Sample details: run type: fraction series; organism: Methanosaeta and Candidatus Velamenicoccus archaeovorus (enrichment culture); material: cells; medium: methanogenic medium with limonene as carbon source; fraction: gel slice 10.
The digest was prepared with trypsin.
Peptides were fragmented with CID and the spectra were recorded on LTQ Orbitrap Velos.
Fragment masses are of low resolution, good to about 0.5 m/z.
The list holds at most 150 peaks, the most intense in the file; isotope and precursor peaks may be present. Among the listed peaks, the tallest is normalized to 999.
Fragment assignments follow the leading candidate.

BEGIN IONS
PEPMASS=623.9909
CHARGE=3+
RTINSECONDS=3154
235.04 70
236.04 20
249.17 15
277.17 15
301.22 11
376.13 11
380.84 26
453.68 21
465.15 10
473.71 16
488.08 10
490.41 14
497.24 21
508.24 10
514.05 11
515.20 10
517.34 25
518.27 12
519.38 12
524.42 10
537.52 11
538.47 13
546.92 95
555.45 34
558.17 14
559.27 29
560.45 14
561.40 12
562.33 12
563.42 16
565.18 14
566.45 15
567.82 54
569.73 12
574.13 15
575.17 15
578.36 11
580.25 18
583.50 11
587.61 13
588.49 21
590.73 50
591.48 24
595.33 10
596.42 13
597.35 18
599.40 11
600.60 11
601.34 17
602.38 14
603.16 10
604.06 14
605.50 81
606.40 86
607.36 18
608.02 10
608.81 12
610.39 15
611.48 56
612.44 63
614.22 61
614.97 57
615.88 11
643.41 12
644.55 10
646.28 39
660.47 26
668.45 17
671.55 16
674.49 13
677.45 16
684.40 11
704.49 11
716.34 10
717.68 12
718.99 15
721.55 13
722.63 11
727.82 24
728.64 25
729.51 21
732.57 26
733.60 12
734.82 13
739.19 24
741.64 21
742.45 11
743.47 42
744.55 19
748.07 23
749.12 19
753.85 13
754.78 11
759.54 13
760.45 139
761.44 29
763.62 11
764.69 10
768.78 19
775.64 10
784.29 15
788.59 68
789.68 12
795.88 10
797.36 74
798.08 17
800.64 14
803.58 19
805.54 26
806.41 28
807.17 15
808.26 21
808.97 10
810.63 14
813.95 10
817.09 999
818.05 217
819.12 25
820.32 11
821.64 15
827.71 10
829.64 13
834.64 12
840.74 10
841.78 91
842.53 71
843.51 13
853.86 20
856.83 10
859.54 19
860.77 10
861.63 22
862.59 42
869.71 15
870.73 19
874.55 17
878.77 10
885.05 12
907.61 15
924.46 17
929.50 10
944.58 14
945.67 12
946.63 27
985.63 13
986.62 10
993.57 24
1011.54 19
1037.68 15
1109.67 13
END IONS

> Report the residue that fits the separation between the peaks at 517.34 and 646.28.
Delta = 128.94; match: glutamate (E) (residue mass 129.04).

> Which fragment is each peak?
y4+ = 517.34 | y5+ = 646.28 | y6+ = 760.45 | y8+ = 946.63 | y9++ = 555.45 | y10++ = 605.50 | y13++ = 748.07 | b6+ = 660.47 | b15++ = 862.59 | y7-NH3+ = 842.53 | y4+ M+1 = 518.27 | y7-NH3+ M+1 = 843.51

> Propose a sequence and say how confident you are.
LYVGNLTYSVNEEQLK
Reliability: 0.99

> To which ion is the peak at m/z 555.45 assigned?
m/z 555.45 is identified as y9++, representing the last 9 residues (YSVNEEQLK), charge 2+.

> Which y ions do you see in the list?
y4, y5, y6, y8, y9, y10 and y13.